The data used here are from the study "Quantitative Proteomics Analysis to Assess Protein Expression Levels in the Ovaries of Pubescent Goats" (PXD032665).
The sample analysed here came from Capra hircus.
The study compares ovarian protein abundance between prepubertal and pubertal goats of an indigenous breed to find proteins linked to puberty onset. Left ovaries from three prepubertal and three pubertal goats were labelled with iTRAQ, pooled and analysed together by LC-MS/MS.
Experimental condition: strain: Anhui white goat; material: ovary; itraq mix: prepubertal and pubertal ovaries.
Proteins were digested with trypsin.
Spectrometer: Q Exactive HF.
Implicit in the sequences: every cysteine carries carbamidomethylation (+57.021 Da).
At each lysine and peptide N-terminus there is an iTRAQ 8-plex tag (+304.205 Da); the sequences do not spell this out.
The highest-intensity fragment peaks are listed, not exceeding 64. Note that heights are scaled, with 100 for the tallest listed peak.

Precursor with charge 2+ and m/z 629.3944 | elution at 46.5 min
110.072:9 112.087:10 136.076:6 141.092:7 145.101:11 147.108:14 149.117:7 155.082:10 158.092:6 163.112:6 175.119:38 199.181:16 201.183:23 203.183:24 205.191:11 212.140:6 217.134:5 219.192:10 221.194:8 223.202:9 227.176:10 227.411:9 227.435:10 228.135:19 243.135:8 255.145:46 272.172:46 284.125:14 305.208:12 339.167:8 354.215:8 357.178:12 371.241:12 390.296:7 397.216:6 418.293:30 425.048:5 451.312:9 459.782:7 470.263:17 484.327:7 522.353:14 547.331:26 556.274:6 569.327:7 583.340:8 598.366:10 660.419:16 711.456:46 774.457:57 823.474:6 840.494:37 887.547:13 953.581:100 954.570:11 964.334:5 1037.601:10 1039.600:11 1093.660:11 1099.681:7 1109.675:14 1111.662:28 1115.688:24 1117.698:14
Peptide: LELNIVPR
Assignment confidence: confident
Molecular formula: C50[13C]7H100N15[15N]O15; Mass error: -1.3 ppm
Assignments: imm(R-NH3) 112.09, y1-NH3 158.09, y1 175.12, internal-LN 228.14, internal-EL 243.14, y2-NH3 255.15, y2 272.17, internal-ELN-H2O 339.17, y3-NH3 354.22, internal-ELN 357.18, y3 371.24, a1 390.30, b1 418.29, internal-ELNI 470.26, y4 484.33, b2 547.33, y5 598.37, b3 660.42, y6 711.46, b4 774.46, y7-NH3 823.47, y7 840.49, b5 887.55